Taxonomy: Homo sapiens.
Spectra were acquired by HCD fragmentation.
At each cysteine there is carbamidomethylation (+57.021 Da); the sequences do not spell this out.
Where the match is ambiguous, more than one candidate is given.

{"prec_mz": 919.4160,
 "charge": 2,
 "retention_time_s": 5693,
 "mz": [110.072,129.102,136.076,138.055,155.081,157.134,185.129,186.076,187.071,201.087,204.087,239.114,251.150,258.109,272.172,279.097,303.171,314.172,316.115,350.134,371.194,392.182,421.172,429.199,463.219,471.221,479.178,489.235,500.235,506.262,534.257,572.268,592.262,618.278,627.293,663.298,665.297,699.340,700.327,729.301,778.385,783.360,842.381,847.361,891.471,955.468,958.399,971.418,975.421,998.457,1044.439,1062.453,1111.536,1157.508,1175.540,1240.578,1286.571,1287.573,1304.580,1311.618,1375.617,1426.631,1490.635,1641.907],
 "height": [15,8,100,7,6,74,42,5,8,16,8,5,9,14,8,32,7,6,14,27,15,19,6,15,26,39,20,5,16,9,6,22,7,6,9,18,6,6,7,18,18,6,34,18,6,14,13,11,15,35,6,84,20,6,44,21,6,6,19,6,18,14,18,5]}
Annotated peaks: {"y4": 471.221, "y5": 572.268, "y6": 700.327, "y7": 847.361, "y8": 975.421, "y9": 1062.453, "y10": 1175.540, "y11": 1304.580, "y12": 1375.617, "y13": 1490.635, "b2": 185.129, "b4": 463.219, "b5": 534.257, "b6": 663.298, "y7-CH4SO": 783.360, "y8-NH3": 958.399, "y9-CH4SO": 998.457, "y9-H2O": 1044.439, "y10-CH4SO": 1111.536, "y11-CH4SO": 1240.578, "y11-H2O": 1286.571, "y12-CH4SO": 1311.618, "a2": 157.134, "a5": 506.262, "DA internal": 187.071, "AE internal": 201.087, "TH internal": 239.114, "HI internal": 251.150, "YD internal": 279.097, "AEL internal": 314.172, "DAE internal": 316.115, "YDA internal": 350.134, "LYD internal": 392.182, "DAEL internal": 429.199, "YDAE internal": 479.178, "immonium H": 110.072, "immonium Y": 136.076, "y11-H2O isotope": 1287.573}
Peptide: ALYDAELSQM[Oxidation]QTHISD
Probability correct: 0.99
Modifications: oxidation on M10 | Chemical formula: C77H120N20O30S | Matched intensity: 76% | Bond coverage: 11 of 15 | Stretches of unproven order: A1-L2, H13-D16